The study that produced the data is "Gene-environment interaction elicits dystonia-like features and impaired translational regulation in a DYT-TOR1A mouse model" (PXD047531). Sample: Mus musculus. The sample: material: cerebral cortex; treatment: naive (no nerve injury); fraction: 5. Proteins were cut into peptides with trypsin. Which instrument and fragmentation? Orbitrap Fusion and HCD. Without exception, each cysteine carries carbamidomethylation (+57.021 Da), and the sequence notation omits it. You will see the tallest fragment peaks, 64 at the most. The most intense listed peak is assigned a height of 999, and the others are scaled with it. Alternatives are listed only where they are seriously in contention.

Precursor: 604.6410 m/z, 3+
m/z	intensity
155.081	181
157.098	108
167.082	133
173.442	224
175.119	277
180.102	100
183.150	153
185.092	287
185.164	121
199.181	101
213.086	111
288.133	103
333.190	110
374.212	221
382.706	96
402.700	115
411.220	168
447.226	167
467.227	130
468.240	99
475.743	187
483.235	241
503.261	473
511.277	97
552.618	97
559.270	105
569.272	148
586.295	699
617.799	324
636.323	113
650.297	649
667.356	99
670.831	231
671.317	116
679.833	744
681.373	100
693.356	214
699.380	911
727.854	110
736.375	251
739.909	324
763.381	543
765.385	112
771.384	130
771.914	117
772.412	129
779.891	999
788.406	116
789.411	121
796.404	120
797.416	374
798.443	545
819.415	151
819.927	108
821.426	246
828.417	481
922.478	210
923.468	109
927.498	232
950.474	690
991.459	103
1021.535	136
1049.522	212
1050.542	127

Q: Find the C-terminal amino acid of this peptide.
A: Arginine, written R.

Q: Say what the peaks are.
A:
  699.380 y6-CH4SO
  586.295 y5-CH4SO
  950.474 b9
  650.297 y5
  763.381 y6
  503.261 y4
  739.909 y13-CH4SO 2+
  175.119 y1
  821.426 b8
  483.235 b5
  927.498 y8-CH4SO
  374.212 y3
  693.356 b7
  1049.522 b10
  922.478 a9
  475.743 b9 2+
  155.081 b2
  411.220 b8 2+
  819.415 b15 2+
  467.227 b9-NH3 2+
  772.412 y13 2+ M+1
  771.914 y13 2+
  402.700 b8-NH3 2+

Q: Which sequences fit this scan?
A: GPDGRPLQEVIM(ox)EQAR [0.99]

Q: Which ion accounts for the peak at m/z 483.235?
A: Identity of m/z 483.235: b5 - the first 5 residues (GPDGR), charge 1+.

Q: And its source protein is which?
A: Complex I intermediate-associated protein 30, mitochondrial (Ndufaf1, Q9CWX2), residues 108 to 123.

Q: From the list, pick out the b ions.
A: b2, b5, b7, b8, b9, b10 and b15.

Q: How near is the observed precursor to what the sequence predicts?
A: Theoretical m/z = 604.6405, thus error = +0.9 ppm.